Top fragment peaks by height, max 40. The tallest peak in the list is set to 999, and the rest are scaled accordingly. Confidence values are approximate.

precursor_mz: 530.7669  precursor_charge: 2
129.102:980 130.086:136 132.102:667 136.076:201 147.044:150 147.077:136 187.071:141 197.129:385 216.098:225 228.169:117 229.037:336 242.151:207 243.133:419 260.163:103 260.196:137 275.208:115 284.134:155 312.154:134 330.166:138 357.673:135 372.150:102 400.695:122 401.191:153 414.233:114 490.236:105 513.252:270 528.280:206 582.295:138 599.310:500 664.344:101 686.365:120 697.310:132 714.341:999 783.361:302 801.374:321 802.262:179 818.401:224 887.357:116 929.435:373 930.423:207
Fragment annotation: 132.102 = y1 +I, 260.163 = y2 +Q, 228.169 = b2 +KV, 414.233 = b4 +GE, 528.280 = b5 +N, 599.310 = b6 +A, 714.341 = b7 +D, 357.673 = b7^2, 801.374 = b8 +S, 401.191 = b8^2, 929.435 = b9 +Q, 242.151 = y2-18, 243.133 = y2-17, 330.166 = y3-17, 582.295 = b6-17, 697.310 = b7-17, 783.361 = b8-18, 187.071 = GE internal, 216.098 = SQ internal, 372.150 = GENA internal
ID: KVGENADSQI
Conf.: 0.99
Modifications: none; Monoisotopic mass: 1059.5197 Da; Precursor error: -0.4 ppm; Backbone bonds with an ion: 7 of 9; Neutral mass: 1059.519 Da; Stretches of unproven order: K1-V2, G3-E4

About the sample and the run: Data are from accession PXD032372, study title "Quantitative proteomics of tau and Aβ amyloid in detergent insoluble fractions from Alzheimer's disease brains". The sample comes from Homo sapiens. Sarkosyl-insoluble pellets from frontal cortex of Alzheimer's disease brains were analysed by quantitative proteomics to measure amyloid-beta and tau peptides and their modifications. All runs are from AD brains; there is no control group. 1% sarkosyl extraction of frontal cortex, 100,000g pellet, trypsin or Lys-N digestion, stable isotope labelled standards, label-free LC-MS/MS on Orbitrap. Experimental condition: material: frontal cortex; clinical group: Alzheimer's disease. Proteolysis was carried out with Lys-N. Fragmentation was carried out by HCD, with Orbitrap Eclipse as the instrument.